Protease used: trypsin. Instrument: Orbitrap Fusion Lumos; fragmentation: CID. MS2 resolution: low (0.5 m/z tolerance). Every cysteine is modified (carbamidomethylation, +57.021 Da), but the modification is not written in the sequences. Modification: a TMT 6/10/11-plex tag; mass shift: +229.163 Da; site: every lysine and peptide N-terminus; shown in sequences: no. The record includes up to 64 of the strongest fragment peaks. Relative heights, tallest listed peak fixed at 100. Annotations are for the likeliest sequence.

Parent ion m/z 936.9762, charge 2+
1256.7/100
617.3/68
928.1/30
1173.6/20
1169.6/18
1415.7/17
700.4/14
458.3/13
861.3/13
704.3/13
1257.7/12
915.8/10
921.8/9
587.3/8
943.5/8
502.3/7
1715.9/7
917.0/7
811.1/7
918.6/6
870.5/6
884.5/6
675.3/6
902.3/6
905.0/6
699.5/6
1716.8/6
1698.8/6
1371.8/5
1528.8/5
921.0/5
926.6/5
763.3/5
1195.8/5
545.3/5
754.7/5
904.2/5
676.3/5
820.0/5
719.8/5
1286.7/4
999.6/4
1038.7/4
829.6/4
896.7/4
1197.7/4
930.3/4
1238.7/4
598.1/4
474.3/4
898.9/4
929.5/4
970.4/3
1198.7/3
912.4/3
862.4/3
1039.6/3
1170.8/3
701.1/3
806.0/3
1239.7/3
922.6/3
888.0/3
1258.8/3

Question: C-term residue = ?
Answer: Residue: arginine (R).

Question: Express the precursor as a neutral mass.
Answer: The calculation (m/z − 1.00728) × 2 returns 1871.938 Da.

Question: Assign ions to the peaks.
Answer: 1256.7 [y11], 617.3 [b4], 928.1 [prec-H2O²⁺], 1173.6 [b9], 1169.6 [y10], 1415.7 [b11], 700.4 [y6], 458.3 [y4], 704.3 [b5], 1257.7 [y11 isotope], 587.3 [y5], 943.5 [y8], 502.3 [b3], 1698.8 [b14], 1371.8 [y12], 1528.8 [b12], 1286.7 [b10], 829.6 [y7], 930.3 [b7], 1238.7 [y11-H2O], 474.3 [a3], 912.4 [b7-H2O], 1239.7 [y11-H2O isotope]

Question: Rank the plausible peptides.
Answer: GSQDSPENELELGLR (prob. 99%)

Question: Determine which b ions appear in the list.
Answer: b3, b4, b5, b7, b9, b10, b11, b12 and b14.

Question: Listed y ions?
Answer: y4, y5, y6, y7, y8, y10, y11 and y12.

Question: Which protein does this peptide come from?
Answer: Villin-like (Vill, D3Z8F1), residues 760 to 774 (other genes whose proteins hold it: 1).

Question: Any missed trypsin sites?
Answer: There are none.